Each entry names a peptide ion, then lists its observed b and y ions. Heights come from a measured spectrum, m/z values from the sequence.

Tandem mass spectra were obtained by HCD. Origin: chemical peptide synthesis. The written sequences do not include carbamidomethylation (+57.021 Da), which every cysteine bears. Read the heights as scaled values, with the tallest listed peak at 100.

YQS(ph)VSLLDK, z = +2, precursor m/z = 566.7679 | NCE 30
147.11 39 y1
262.14 57 y2
292.13 92 b2
375.22 53 y3
459.13 11 b3
485.24 29 y8++
488.31 19 y4
575.34 93 y5
674.41 39 y6
841.41 100 y7

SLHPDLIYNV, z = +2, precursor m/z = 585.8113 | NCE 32
118.09 12 y1
232.13 29 y2
338.18 59 b3
388.72 1 b7++
395.19 6 y3
435.24 2 b4
508.28 4 y4
550.26 18 b5
621.36 3 y5
663.35 78 b6
776.43 100 b7
939.49 26 b8
1053.54 11 b9

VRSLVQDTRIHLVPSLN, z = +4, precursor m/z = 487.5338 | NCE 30
133.06 60 y1
246.14 1 y2
435.92 14 b11+++
456.29 3 b4
473.61 23 b12+++
506.64 24 b13+++
538.99 2 b14+++
555.36 1 b5
568.00 9 b15+++
584.84 3 b10++
653.37 44 b11++
709.91 40 b12++
759.45 100 b13++
798.45 13 b7
851.49 22 b15++

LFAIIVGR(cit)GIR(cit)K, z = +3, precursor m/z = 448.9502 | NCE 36
147.11 19 y1
261.16 49 b2
304.20 19 y2
332.20 100 b3
417.28 29 y3
445.28 32 b4
474.30 26 y4
558.36 3 b5
688.41 6 y6
787.48 6 y7

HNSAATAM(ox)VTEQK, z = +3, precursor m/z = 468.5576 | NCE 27
147.11 17 y1
252.11 14 b2
275.17 24 y2
291.64 6 b6++
302.67 3 y5++
327.15 16 b7++
376.19 15 y6++
400.67 14 b8++
404.21 14 y3
410.18 20 b4
411.70 8 y7++
462.23 5 y8++
481.22 50 b5
505.26 94 y4
565.25 12 b11++
582.26 34 b6
604.33 100 y5
653.30 50 b7
751.37 62 y6
800.34 27 b8
822.40 17 y7

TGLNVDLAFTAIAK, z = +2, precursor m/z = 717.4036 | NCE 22
159.08 5 b2
218.15 18 y2
272.16 23 b3
331.23 9 y3
386.20 27 b4
402.27 9 y4
485.27 50 b5
503.32 9 y5
581.83 5 y11++
600.30 14 b6
638.37 18 y12++
650.39 32 y6
713.38 14 b7
721.42 45 y7
784.42 9 b8
834.51 23 y8
949.54 100 y9
1048.60 27 y10
1162.65 32 y11

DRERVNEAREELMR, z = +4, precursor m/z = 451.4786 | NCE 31
175.12 56 y1
272.14 5 b2
279.14 13 b4++
306.16 25 y2
376.20 16 b9+++
385.70 8 b6++
401.18 5 b3
450.22 59 b7++
452.74 100 y7++
462.22 30 b11+++
468.25 15 y11+++
485.74 11 b8++
499.92 21 b12+++
511.26 36 y12+++
517.26 23 y8++
543.60 31 b13+++
548.29 20 y4
574.28 30 y9++
623.81 11 y10++
677.33 11 y5

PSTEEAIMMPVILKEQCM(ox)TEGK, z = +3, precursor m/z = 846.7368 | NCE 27
147.11 9 y1
185.09 50 b2
204.13 27 y2
286.14 14 b3
333.18 9 y3
415.18 27 b4
544.22 41 b5
615.26 55 b6
620.29 18 y10++
676.83 14 y11++
728.35 50 b7
774.89 91 y13++
840.41 64 y14++
859.39 23 b8
905.93 100 y15++
962.47 82 y16++
990.43 32 b9
997.99 91 y17++
1062.51 86 y18++
1126.49 36 y9
1127.04 50 y19++
1177.56 50 y20++
1186.55 27 b11
1221.08 55 y21++
1239.57 32 y10
1352.65 18 y11
1451.72 14 y12
1548.78 41 y13